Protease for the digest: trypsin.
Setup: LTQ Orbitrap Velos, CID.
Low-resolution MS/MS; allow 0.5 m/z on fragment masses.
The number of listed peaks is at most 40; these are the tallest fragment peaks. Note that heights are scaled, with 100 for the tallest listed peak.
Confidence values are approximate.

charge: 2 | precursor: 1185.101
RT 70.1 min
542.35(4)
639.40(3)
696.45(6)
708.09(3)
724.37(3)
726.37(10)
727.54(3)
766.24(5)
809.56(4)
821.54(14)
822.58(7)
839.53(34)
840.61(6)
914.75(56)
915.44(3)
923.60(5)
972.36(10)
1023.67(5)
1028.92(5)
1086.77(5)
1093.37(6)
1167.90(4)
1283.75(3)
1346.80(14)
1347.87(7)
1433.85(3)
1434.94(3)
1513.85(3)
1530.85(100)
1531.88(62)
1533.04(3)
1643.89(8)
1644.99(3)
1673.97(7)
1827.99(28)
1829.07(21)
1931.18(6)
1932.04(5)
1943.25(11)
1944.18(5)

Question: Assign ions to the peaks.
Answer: 696.45: y6 | 809.56: y7 | 923.60: y8 | 1086.77: y9 | 1346.80: y11 | 1433.85: y12 | 1530.85: y13 | 766.24: y13^2+ | 1643.89: y14 | 1827.99: y16 | 914.75: y16^2+ | 1943.25: y17 | 972.36: y17^2+ | 1028.92: y18^2+ | 1093.37: y19^2+ | 542.35: b5 | 726.37: b7 | 839.53: b8 | 1023.67: b10 | 1283.75: b12 | 1673.97: b15 | 1931.18: b18 | 1513.85: y13-NH3 | 821.54: b8-H2O | 727.54: b7 isotope | 840.61: b8 isotope | 1347.87: y11 isotope | 1434.94: y12 isotope | 1531.88: y13 isotope | 1644.99: y14 isotope | 1829.07: y16 isotope | 1932.04: b18 isotope | 1944.18: y17 isotope

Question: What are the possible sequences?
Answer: {"AIEIDPSLPSPYYNLGSIYEK": "99%"}

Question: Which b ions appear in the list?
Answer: b5, b7, b8, b10, b12, b15 and b18.

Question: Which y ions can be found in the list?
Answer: y6, y7, y8, y9, y11, y12, y13, y14, y16, y17, y18 and y19.

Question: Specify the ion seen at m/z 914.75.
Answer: At m/z 914.75 the ion is y16^2+, which denotes the last 16 residues (PSLPSPYYNLGSIYEK), charge 2+.

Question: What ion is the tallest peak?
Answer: The ion y13 gives the peak at m/z 1530.85; it corresponds to the last 13 residues (PSPYYNLGSIYEK), charge 1+.